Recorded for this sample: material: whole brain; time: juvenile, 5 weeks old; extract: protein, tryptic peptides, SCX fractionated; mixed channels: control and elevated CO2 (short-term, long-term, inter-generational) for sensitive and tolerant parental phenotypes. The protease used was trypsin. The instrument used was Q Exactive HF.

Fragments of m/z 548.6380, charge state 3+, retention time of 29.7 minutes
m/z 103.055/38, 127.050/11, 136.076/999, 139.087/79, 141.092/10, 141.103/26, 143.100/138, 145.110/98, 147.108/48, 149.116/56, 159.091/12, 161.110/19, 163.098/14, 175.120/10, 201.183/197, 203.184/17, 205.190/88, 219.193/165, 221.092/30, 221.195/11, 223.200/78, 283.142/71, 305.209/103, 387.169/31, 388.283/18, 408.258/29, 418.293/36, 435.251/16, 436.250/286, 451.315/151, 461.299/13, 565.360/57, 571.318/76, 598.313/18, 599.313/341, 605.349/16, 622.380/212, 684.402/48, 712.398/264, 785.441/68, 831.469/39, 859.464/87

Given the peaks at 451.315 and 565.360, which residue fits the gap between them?
They sit 114.045 apart, and that matches asparagine (N) (residue mass 114.043).

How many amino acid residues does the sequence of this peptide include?
Peptide length = 8 residues.

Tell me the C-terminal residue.
The residue is lysine (K).

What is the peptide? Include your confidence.
[iTRAQ8plex]-MYLFYGNK[iTRAQ8plex], probability 99%

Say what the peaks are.
451.315 = y1+, 565.360 = y2+, 622.380 = y3+, 785.441 = y4+, 436.250 = b1+, 599.313 = b2+, 712.398 = b3+, 859.464 = b4+, 605.349 = y3-NH3+, 408.258 = a1+, 571.318 = a2+, 684.402 = a3+, 831.469 = a4+, 221.092 = internal-YG, 136.076 = imm. Y, 305.209 = whole tag

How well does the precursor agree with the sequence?
The deviation from the calculated m/z of 548.6407 is -4.9 ppm.

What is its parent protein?
AP-2 complex subunit alpha (A0A3Q1FPB4), residues 733 to 740.

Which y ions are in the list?
y1, y2, y3 and y4.

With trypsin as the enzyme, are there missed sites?
It has none.